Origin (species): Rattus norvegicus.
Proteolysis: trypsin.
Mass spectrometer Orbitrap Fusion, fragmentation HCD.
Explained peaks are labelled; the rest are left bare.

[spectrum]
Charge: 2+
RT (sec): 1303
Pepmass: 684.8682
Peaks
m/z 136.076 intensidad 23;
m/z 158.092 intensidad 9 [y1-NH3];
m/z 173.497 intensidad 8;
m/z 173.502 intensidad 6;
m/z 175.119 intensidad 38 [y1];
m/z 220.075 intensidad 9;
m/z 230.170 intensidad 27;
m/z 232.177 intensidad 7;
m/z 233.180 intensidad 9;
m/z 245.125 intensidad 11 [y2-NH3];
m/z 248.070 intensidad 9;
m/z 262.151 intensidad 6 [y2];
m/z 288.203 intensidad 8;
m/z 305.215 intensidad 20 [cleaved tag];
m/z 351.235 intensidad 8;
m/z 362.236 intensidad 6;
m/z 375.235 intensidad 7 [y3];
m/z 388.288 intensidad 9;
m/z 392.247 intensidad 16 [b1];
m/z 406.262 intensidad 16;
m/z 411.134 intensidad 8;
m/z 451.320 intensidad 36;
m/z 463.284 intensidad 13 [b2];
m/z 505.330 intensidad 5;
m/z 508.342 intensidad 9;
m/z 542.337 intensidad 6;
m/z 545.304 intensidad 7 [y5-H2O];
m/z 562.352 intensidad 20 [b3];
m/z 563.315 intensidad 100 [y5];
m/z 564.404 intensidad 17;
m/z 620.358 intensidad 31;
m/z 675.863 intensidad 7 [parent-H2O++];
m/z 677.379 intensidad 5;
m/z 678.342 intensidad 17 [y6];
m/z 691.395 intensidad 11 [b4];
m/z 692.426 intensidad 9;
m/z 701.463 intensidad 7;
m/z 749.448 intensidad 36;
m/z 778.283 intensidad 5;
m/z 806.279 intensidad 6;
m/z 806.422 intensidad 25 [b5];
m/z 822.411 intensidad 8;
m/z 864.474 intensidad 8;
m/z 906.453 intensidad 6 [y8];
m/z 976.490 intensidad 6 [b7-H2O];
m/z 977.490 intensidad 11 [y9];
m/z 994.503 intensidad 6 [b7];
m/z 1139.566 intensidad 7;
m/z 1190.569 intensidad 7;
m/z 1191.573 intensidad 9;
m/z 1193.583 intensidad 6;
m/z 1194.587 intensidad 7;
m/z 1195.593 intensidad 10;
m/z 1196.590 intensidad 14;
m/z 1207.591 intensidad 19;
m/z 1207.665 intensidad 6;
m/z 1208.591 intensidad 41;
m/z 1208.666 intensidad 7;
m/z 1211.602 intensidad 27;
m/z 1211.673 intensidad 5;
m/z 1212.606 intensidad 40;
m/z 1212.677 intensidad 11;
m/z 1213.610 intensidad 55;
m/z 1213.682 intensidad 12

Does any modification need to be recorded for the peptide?
Yes, report a TMTpro tag on the N-terminus.

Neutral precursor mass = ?
1367.722 Da, the result of (m/z minus 1.00728) times 2.

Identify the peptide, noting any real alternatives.
[TMTpro]-SAVEDSTLSR (0.99)
Probable co-eluting peptide: [TMTpro]-TVDGPSGK[TMTpro]/2 at m/z 684.90, with 451.32 (y1), 505.33 (b2), 508.34 (y2), 620.36 (b3), 677.38 (b4), 692.43 (y4), 749.45 (y5), 864.47 (y6)